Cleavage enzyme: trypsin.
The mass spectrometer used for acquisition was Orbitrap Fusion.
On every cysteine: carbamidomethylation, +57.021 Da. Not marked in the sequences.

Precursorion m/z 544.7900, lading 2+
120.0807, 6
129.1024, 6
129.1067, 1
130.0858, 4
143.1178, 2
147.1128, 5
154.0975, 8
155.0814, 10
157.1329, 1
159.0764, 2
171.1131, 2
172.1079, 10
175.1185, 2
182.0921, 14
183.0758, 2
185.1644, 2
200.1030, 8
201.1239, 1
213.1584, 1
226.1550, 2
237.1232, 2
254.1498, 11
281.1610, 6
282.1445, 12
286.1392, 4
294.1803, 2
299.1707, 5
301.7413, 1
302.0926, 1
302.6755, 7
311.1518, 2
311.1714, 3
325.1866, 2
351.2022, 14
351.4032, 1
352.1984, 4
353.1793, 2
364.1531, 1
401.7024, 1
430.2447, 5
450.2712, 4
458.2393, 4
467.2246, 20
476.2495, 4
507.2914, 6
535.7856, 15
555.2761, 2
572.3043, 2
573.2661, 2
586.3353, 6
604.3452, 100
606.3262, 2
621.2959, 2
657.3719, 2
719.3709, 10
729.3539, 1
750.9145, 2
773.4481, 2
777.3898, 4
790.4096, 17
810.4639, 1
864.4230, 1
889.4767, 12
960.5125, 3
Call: QAVADPGVGFK, probability 99%
Elemental formula: C49H77N13O15; Calculated monoisotopic mass: 1087.5662 Da; Precursor error: -0.7 ppm; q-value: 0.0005
Peak labels: {"604.3452": "y6", "467.2246": "b5-H2O", "790.4096": "y8", "535.7856": "precursor-H2O++", "182.0921": "b2-H2O", "351.2022": "y3", "889.4767": "y9", "282.1445": "b3-NH3", "254.1498": "y5++", "172.1079": "a2", "155.0814": "int PG", "719.3709": "y7", "200.1030": "b2", "302.6755": "y6++", "129.1024": "y1-H2O", "281.1610": "b3-H2O", "120.0807": "imm. F", "507.2914": "y5", "147.1128": "y1", "299.1707": "b3", "352.1984": "b4-H2O", "286.1392": "int VAD", "777.3898": "b9-H2O", "450.2712": "y4", "458.2393": "int PGVGF", "130.0858": "y1-NH3", "960.5125": "y10", "311.1714": "int PGVG", "143.1178": "int AV-CO", "353.1793": "b4-NH3", "294.1803": "y2", "171.1131": "int AV", "621.2959": "b7-H2O", "183.0758": "b2-NH3"}